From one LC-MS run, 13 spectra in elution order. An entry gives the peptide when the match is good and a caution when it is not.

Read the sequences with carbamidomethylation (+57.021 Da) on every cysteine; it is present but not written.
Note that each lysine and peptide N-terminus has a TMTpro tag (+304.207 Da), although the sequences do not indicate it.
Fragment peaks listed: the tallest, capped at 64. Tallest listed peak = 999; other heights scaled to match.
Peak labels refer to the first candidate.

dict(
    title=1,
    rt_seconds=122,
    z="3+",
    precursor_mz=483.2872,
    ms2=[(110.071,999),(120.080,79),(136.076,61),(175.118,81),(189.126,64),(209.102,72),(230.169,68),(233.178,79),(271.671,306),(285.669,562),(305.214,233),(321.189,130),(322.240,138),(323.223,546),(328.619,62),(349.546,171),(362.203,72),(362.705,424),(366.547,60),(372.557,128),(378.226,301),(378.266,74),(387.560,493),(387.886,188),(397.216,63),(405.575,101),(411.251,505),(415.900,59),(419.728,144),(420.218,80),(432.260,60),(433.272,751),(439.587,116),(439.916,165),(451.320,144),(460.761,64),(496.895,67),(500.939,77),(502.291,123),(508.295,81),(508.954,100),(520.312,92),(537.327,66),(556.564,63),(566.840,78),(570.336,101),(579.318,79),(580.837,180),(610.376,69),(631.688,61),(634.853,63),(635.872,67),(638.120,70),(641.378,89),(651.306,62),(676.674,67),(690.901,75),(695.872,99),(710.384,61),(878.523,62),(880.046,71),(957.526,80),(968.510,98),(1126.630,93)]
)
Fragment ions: no assignments
Peptide candidates: unidentified

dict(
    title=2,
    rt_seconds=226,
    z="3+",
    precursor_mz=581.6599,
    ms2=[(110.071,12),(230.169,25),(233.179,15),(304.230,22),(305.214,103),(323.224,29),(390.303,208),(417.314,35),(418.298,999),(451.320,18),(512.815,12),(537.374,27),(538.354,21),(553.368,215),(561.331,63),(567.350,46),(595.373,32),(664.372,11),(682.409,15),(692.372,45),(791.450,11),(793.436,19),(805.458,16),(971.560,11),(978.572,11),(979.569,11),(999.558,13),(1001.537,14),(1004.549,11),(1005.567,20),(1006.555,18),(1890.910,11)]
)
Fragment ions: 305.21 -> intact tag | 561.33 -> b3 | 692.37 -> b4 | 595.37 -> y3 | 538.35 -> y2 | 793.44 -> y5-17 | 451.32 -> y1 | 805.46 -> b5 | 682.41 -> y4
Peptide candidates:
- AANMLQQSGSK | 90%
Modifications: only the fixed ones
Elemental formula: C61[13C]14H129N17[15N]4O23S
Explained intensity: 16%
Taxon: Homo sapiens

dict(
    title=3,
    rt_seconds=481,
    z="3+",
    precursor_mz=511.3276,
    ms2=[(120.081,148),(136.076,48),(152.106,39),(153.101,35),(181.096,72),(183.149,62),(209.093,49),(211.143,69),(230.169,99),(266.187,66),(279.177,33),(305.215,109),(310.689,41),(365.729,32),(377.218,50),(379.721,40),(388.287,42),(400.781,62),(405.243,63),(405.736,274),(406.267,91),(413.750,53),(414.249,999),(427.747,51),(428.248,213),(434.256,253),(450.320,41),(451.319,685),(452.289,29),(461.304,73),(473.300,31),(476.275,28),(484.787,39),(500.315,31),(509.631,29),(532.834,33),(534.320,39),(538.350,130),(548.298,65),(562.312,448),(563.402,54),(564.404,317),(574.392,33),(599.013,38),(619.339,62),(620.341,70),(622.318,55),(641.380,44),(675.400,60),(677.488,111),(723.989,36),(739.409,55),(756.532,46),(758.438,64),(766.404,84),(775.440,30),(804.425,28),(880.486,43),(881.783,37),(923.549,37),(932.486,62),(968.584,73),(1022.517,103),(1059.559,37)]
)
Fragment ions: 451.32 -> y1 | 564.40 -> y2 | 434.26 -> b1 | 677.49 -> y3 | 305.22 -> intact tag | 406.27 -> a1 | 968.58 -> b6 | 758.44 -> b4 | 756.53 -> y4-18
Peptide candidates:
- EPLNPLLK | 99%
Modifications: only the fixed ones
Elemental formula: C59[13C]14H124N12[15N]4O18
Explained intensity: 27%
Taxon: Homo sapiens

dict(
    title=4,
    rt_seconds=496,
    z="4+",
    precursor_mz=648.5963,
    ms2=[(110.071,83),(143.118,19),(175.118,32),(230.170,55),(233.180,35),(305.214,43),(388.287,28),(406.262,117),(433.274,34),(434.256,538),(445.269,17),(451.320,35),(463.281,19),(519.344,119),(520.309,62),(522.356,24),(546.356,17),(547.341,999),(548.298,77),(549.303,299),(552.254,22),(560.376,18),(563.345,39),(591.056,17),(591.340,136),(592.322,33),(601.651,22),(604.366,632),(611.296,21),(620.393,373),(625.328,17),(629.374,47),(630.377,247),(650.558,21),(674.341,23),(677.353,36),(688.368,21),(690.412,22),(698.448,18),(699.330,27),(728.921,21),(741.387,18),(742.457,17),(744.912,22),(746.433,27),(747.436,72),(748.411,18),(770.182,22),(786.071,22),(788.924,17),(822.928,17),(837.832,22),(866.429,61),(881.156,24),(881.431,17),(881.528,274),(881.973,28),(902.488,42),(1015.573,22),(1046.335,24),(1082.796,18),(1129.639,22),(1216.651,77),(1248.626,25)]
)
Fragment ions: 591.34 -> b4 | 110.07 -> imm H | 1216.65 -> y10 | 747.44 -> b6 | 520.31 -> b3 | 866.43 -> y15^2 | 629.37 -> y5 | 305.21 -> intact tag | 902.49 -> y7 | 563.35 -> a4 | 677.35 -> y11^2 | 175.12 -> y1 | 1015.57 -> y8 | 690.41 -> b5 | 688.37 -> b12^2 | 463.28 -> b2 | 741.39 -> y13^2 | 445.27 -> b2-18 | 822.93 -> y14^2 | 742.46 -> y6
Peptide candidates:
- ASGAVGLSYGAHSNLCINQLVR | 90%
Modifications: only the fixed ones
Elemental formula: C105[13C]7H184N32[15N]2O34S
Explained intensity: 16%
Taxon: Homo sapiens

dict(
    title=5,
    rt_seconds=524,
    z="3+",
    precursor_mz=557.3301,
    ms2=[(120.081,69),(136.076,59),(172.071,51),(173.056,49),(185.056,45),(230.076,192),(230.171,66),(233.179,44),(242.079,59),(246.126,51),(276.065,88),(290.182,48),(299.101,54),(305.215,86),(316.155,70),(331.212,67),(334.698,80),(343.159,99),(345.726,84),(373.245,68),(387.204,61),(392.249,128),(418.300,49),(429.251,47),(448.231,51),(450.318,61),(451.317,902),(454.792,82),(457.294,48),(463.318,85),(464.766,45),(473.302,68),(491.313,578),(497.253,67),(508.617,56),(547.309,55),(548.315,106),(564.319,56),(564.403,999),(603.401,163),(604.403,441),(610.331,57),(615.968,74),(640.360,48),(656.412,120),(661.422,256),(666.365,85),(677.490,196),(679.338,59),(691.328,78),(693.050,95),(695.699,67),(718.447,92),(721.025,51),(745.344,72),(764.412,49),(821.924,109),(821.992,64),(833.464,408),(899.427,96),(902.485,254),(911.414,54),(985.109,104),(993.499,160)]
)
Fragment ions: 564.40 -> y2 | 451.32 -> y1 | 491.31 -> b2 | 604.40 -> b3 | 833.46 -> b6 | 661.42 -> b4 | 677.49 -> y3 | 230.08 -> int. GGD | 993.50 -> b7 | 392.25 -> b1 | 718.45 -> b5 | 276.07 -> int. DC | 305.22 -> intact tag | 463.32 -> a2 | 473.30 -> b2-18 | 387.20 -> int. CLL | 173.06 -> int. GD
Peptide candidates:
- SVLGGDCLLK | 99%
Modifications: only the fixed ones
Elemental formula: C61[13C]14H130N14[15N]4O21S
Explained intensity: 58%
Taxon: Homo sapiens

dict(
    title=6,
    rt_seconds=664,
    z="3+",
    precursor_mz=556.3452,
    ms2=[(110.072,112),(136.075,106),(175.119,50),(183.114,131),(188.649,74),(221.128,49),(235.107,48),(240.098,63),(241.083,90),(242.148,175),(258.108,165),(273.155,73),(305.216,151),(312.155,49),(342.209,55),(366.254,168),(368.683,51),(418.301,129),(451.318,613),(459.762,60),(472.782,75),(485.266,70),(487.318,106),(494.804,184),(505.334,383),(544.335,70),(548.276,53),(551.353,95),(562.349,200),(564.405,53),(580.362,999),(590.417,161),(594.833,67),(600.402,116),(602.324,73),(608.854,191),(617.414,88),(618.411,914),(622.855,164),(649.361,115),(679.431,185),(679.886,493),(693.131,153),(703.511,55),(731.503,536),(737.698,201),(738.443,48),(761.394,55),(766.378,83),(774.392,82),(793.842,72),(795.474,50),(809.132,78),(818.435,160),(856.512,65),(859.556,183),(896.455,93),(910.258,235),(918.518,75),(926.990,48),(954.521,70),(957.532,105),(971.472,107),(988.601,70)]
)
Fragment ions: 580.36 -> y2 | 618.41 -> b3 | 451.32 -> y1 | 731.50 -> b4 | 505.33 -> b2 | 562.35 -> y2-18 | 679.43 -> y3 | 859.56 -> b5 | 242.15 -> int. LQ | 258.11 -> int. QE | 590.42 -> a3 | 305.22 -> intact tag | 418.30 -> b1 | 600.40 -> b3-18 | 487.32 -> b2-18 | 918.52 -> y5-18 | 988.60 -> b6 | 240.10 -> int. QE-18 | 459.76 -> y5-18^2
Peptide candidates:
- LSLLQEVEK | 99%
Modifications: only the fixed ones
Elemental formula: C63[13C]14H133N13[15N]4O22
Explained intensity: 53%
Taxon: Homo sapiens

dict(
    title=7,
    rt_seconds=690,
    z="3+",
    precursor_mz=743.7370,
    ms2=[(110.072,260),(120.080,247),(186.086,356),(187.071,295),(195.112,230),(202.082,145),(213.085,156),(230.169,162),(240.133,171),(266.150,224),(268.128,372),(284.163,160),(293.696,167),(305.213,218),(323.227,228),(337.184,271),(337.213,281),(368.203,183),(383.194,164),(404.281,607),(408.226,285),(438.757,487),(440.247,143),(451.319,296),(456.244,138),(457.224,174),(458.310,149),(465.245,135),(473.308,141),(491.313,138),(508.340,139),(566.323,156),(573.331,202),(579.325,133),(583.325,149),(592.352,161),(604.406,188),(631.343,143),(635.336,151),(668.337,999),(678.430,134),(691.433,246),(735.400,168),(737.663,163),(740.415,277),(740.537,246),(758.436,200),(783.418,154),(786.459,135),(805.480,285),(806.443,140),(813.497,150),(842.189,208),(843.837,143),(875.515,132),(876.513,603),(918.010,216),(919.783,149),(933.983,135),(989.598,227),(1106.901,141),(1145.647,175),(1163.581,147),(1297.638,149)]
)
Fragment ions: 668.34 -> y8 | 404.28 -> b1 | 876.51 -> b6 | 186.09 -> y2-18 | 187.07 -> y2-17 | 805.48 -> b5 | 408.23 -> int. PPAAA | 691.43 -> b4 | 989.60 -> b7 | 266.15 -> int. PPA | 305.21 -> intact tag | 604.41 -> b3 | 1145.65 -> b9-18 | 240.13 -> int. PAA | 473.31 -> b2-18 | 491.31 -> b2 | 465.25 -> int. PPAAAG
Peptide candidates:
- VSLSNALSSPTSLPPAAAGQG | 90%
Modifications: only the fixed ones
Elemental formula: C90[13C]7H162N24[15N]2O33
Explained intensity: 37%

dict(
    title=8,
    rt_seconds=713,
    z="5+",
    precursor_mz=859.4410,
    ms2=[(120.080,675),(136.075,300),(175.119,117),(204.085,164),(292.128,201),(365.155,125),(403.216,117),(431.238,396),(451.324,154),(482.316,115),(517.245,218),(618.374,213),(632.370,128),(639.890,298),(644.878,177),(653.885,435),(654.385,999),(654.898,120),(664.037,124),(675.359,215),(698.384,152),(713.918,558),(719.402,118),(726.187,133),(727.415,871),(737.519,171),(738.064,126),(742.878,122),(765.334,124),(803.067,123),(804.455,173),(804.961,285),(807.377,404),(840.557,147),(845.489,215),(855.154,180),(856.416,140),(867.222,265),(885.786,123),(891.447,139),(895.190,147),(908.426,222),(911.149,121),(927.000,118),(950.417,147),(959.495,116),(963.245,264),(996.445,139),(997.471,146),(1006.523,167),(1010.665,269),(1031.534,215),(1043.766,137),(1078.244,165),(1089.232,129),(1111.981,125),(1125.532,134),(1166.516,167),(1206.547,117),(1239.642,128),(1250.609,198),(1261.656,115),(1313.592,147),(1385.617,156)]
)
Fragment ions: no assignments
Peptide candidates: not identified

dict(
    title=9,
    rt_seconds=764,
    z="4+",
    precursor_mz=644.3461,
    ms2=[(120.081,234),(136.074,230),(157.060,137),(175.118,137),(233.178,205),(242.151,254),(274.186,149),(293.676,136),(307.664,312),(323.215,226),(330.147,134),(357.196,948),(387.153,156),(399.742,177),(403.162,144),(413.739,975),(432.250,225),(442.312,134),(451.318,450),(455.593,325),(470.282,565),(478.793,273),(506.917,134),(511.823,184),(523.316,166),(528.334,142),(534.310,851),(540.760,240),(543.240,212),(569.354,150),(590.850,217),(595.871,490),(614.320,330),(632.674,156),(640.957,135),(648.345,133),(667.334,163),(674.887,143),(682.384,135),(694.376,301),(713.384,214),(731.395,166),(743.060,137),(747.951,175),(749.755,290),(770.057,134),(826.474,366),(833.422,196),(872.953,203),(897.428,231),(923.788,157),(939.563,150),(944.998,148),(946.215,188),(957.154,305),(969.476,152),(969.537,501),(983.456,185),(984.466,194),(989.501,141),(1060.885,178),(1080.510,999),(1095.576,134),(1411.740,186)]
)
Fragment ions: 1080.51 -> y9 | 413.74 -> b5^2 | 357.20 -> b4^2 | 534.31 -> b7^2 | 470.28 -> b6^2 | 826.47 -> b5 | 614.32 -> b3 | 307.66 -> b3^2 | 694.38 -> y5 | 242.15 -> int. LQ | 540.76 -> y9^2 | 120.08 -> imm F | 590.85 -> b8^2 | 713.38 -> b4 | 984.47 -> y8 isotope | 983.46 -> y8 | 939.56 -> b6 | 274.19 -> y2 | 175.12 -> y1 | 682.38 -> b10-18^2
Peptide candidates:
- DGHVILQLNSIPSSDFLCVR | 99%
Modifications: only the fixed ones
Elemental formula: C107[13C]7H185N29[15N]2O34S
Explained intensity: 47%
Taxon: Homo sapiens

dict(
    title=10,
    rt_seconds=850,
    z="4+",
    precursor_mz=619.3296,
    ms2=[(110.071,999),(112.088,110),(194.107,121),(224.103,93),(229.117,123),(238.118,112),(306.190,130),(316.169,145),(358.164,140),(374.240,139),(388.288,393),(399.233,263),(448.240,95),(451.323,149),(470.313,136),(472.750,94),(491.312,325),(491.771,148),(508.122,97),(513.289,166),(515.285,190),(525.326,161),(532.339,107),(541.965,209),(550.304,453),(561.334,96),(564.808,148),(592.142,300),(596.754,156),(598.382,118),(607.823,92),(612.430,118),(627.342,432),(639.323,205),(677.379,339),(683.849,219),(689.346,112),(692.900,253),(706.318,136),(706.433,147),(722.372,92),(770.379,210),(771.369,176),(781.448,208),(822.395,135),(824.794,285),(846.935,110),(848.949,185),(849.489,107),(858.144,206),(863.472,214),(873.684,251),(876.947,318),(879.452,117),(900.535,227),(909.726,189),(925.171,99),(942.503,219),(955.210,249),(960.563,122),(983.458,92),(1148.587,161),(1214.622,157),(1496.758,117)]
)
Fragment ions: 110.07 -> imm H | 550.30 -> b8^2 | 491.31 -> b2 | 863.47 -> y7 | 1214.62 -> b9 | 316.17 -> y5-18^2 | 879.45 -> y15-18^2 | 112.09 -> imm R-17 | 607.82 -> b9^2
Peptide candidates:
- SVAHVTEADLFHTIETLMR | 60%

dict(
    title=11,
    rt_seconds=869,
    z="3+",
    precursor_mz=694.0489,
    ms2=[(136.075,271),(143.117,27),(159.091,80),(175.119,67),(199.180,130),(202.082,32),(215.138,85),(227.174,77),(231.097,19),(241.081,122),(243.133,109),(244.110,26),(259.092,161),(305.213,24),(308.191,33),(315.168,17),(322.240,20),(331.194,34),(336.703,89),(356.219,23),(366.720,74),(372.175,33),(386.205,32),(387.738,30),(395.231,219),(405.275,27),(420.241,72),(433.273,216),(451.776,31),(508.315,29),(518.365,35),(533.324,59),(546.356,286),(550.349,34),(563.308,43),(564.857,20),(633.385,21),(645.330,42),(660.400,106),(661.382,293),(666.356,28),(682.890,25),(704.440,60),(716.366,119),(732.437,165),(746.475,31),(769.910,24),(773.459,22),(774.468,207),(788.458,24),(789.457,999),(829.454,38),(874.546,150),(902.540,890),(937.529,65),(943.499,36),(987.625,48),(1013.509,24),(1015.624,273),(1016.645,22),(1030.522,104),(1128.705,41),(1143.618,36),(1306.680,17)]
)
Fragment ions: 661.38 -> b3 | 136.08 -> imm Y | 774.47 -> b4 | 716.37 -> y6 | 1030.52 -> y9 | 420.24 -> b1 | 175.12 -> y1 | 937.53 -> b5 | 533.32 -> b2 | 563.31 -> y10-18^2 | 645.33 -> y5 | 829.45 -> y7 | 943.50 -> y8 | 1143.62 -> y10 | 386.21 -> y3-17 | 746.48 -> a4 | 305.21 -> intact tag | 633.39 -> a3 | 315.17 -> int. LSN | 1306.68 -> y11
Peptide candidates:
- DLQLYLSNLANQIDR | 99%
Modifications: only the fixed ones
Elemental formula: C85[13C]7H151N23[15N]2O29
Explained intensity: 24%
Taxon: Homo sapiens

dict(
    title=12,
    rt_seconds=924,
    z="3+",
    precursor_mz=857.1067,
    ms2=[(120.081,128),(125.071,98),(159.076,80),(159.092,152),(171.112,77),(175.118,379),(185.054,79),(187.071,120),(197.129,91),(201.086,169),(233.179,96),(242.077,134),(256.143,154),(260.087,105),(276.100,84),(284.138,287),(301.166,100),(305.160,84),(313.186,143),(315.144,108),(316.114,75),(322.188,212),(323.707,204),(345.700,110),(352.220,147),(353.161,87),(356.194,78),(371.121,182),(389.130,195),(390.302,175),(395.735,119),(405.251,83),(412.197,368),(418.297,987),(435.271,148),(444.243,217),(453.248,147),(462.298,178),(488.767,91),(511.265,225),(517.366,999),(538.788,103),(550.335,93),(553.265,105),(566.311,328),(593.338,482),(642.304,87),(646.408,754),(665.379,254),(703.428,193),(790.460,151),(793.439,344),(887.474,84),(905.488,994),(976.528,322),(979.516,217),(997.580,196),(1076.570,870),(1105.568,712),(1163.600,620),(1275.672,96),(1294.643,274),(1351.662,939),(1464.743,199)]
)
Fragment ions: 517.37 -> b2 | 905.49 -> b6 | 418.30 -> b1 | 1351.66 -> y11 | 1076.57 -> y8 | 646.41 -> b3 | 1105.57 -> b8 | 1163.60 -> y9 | 175.12 -> y1 | 412.20 -> int. PWQ | 793.44 -> y6 | 566.31 -> y4 | 976.53 -> b7 | 284.14 -> int. PW | 1294.64 -> y10 | 665.38 -> y5 | 511.27 -> int. PWQV | 979.52 -> y7 | 322.19 -> y2 | 1464.74 -> y12 | 389.13 -> int. EGSD | 703.43 -> b4 | 390.30 -> a1 | 201.09 -> int. AE | 256.14 -> int. PW-28 | 159.09 -> imm W | 790.46 -> b5 | 435.27 -> y3 | 242.08 -> int. GSD-18 | 120.08 -> imm F | 187.07 -> int. EG | 315.14 -> int. WQ | 260.09 -> int. GSD | 538.79 -> y8^2 | 1275.67 -> b10 | 642.30 -> int. PWQVM | 305.16 -> y2-17 | 887.47 -> b6-18 | 276.10 -> int. GMS | 159.08 -> int. EG-28 | 171.11 -> int. IG | 316.11 -> int. DAE
Peptide candidates:
- IVEGSDAEIGMSPWQVMLFR | 99%
Modifications: only the fixed ones
Elemental formula: C109[13C]7H182N26[15N]2O33S2
Explained intensity: 81%
Taxon: Homo sapiens

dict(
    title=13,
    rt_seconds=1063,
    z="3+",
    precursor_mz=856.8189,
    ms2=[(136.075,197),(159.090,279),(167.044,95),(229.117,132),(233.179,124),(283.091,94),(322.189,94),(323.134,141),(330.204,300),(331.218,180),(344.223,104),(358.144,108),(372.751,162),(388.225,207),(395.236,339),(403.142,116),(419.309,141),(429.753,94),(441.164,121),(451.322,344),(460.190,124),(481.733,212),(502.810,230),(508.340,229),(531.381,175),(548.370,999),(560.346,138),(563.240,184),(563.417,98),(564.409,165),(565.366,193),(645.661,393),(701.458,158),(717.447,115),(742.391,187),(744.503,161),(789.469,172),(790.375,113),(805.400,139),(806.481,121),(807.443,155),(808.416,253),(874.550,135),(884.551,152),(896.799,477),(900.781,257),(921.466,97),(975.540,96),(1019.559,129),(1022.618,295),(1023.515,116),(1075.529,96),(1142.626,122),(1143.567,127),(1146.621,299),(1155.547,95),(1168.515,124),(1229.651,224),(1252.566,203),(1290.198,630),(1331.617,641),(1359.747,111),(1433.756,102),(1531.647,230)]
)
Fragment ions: 548.37 -> y2 | 451.32 -> y1 | 1146.62 -> b7 | 1022.62 -> y6 | 159.09 -> imm W | 502.81 -> y6-18^2 | 1229.65 -> b8-18 | 136.08 -> imm Y | 531.38 -> b2 | 789.47 -> b4 | 372.75 -> y4-18^2 | 744.50 -> y4-18 | 884.55 -> b5-18 | 1019.56 -> y14^2 | 1433.76 -> b9
Peptide candidates:
- LLEELEDTWLPYLTPK | 90%
Modifications: only the fixed ones
Elemental formula: C109[13C]14H192N20[15N]4O34
Explained intensity: 31%
Taxon: Homo sapiens

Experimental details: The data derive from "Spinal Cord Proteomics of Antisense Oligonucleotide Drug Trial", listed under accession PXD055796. Source species: Homo sapiens. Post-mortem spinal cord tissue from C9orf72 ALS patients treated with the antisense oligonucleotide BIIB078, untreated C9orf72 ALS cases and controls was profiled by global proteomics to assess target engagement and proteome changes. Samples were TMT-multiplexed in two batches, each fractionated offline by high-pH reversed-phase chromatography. Recorded for this sample: run type: fraction series; material: spinal cord tissue; extract: high-pH reversed-phase peptide fraction; fraction: 06. Proteolysis was carried out with trypsin. Acquisition details: instrument Orbitrap Astral, fragmentation HCD.